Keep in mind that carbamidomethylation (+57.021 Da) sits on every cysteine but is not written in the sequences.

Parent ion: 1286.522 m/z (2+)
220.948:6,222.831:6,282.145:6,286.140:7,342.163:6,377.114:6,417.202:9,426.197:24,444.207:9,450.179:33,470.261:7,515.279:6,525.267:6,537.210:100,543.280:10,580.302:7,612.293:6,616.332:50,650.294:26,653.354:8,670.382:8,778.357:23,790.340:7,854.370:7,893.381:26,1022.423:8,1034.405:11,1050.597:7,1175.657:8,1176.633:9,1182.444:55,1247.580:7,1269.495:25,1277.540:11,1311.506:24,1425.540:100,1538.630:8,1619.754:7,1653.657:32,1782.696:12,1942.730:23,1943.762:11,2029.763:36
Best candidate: VSADGLSCEDINECEDQLSCDR - 99%
Calculated monoisotopic mass: 2571.0159 Da
Matched intensity: 70%
Bond coverage: 14 of 21
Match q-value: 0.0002
Protein: Uncharacterized protein (NEMVEDRAFT_v1g209643, A7SBC1)
Measured neutral mass: 2571.029 Da
Stretches of unproven order: V1-L6, C20-R22
Peak labels: 286.140 [DGL internal] | 377.114 [SCE internal] | 444.207 [DQLS internal] | 450.179 [y3] | 525.267 [b6-H2O] | 537.210 [y4] | 543.280 [b6] | 650.294 [y5] | 778.357 [y6] | 790.340 [b8] | 893.381 [y7] | 1022.423 [y8] | 1034.405 [b10] | 1182.444 [y9] | 1311.506 [y10] | 1425.540 [y11] | 1538.630 [y12] | 1653.657 [y13] | 1782.696 [y14] | 1942.730 [y15] | 2029.763 [y16]

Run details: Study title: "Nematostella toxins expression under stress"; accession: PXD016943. Sample organism: Nematostella vectensis. Conditions of this sample: material: whole polyps (3 females pooled); strain: North Carolina population; treatment: control (20 °C, normal conditions). Digest: trypsin. Precursors were fragmented using HCD; instrument: Q Exactive.